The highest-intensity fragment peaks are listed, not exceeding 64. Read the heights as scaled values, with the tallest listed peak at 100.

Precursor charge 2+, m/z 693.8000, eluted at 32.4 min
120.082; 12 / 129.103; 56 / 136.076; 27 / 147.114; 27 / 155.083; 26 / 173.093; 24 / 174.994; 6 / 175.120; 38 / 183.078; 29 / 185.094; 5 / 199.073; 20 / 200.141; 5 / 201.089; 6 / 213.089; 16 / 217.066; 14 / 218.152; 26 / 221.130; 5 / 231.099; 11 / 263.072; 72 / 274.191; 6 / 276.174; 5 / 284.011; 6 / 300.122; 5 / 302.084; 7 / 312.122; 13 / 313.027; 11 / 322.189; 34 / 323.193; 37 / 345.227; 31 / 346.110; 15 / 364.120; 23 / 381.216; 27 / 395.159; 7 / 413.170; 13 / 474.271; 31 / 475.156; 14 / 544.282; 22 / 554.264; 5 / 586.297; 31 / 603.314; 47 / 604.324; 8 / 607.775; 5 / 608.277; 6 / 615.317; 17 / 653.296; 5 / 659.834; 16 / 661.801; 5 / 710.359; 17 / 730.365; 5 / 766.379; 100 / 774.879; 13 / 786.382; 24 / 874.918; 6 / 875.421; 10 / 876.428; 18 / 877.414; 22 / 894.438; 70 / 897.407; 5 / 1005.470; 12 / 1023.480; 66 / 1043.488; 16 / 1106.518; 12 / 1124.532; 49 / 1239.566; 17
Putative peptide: M[+15.9949]DTEQYEEAVR (confident)
Modified residues: oxidation on M1; Chemical formula: C56H87N15O24S; Error: +6.2 ppm; Cleavages seen: 10 of 10; Source protein: DnaJ homolog subfamily C member 7 (DNAJC7, Q99615); Residues: 339-349; Order taken from the database: none
Ions assigned: 136.076 immonium Y | 173.093 int(EA-CO) | 175.120 y1 | 183.078 int(EA-H2O) | 199.073 b2-CH4SO | 201.089 int(EA) | 213.089 int(TE-H2O) | 231.099 int(TE) | 263.072 b2 | 274.191 y2 | 300.122 b3-CH4SO | 345.227 y3 | 346.110 b3-H2O | 364.120 b3 | 474.271 y4 | 475.156 b4-H2O | 603.314 y5 | 661.801 prec-CH4SO^2 | 766.379 y6 | 876.428 y7-H2O | 877.414 y7-NH3 | 894.438 y7 | 1005.470 y8-H2O | 1023.480 y8 | 1106.518 y9-H2O | 1124.532 y9 | 1239.566 y10

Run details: Taxonomy: Homo sapiens. Which fragmentation method? HCD.